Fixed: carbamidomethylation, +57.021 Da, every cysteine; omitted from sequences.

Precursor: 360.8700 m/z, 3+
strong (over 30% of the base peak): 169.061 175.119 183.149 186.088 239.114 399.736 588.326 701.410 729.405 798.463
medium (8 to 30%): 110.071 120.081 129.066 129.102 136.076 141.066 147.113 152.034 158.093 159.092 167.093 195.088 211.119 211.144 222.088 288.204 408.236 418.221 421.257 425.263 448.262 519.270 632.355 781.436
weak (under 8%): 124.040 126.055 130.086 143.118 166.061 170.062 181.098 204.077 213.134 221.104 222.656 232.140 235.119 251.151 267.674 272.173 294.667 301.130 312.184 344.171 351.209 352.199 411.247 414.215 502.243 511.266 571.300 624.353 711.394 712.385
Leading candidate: GQPPLYHLR
Confidence: confident, 99%
Other possibilities: none in contention
PTMs: none
Chemical formula: C50H77N15O12
Monoisotopic mass: 1079.5876 Da
Precursor mass error: +0.5 ppm
Bond coverage: 7 of 8
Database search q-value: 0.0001
Source protein: Metaxin-3 (MTX3, Q5HYI7)
Position in protein: 155-163
Stretches of unproven order: G1-Q2
Interpreted peaks: 110.071 = Imm-H; 136.076 = Imm-Y; 158.093 = a2; 169.061 = b2-NH3; 170.062 = b2-NH3 isotope; 175.119 = y1; 183.149 = int(PL-CO); 186.088 = b2; 211.144 = int(PL); 213.134 = y3²⁺; 251.151 = int(HL); 288.204 = y2; 294.667 = y4²⁺; 301.130 = int(YH); 351.209 = y5²⁺; 399.736 = y6²⁺; 408.236 = y3-NH3; 414.215 = int(LYH); 425.263 = y3; 448.262 = y7²⁺; 511.266 = int(PLYH); 571.300 = y4-NH3; 588.326 = y4; 624.353 = int(PLYHL); 701.410 = y5; 781.436 = y6-NH3; 798.463 = y6

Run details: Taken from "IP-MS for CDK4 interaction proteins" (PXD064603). Species: Homo sapiens. enzyme=trypsin. Mass spectrometer Orbitrap Fusion Lumos, fragmentation HCD.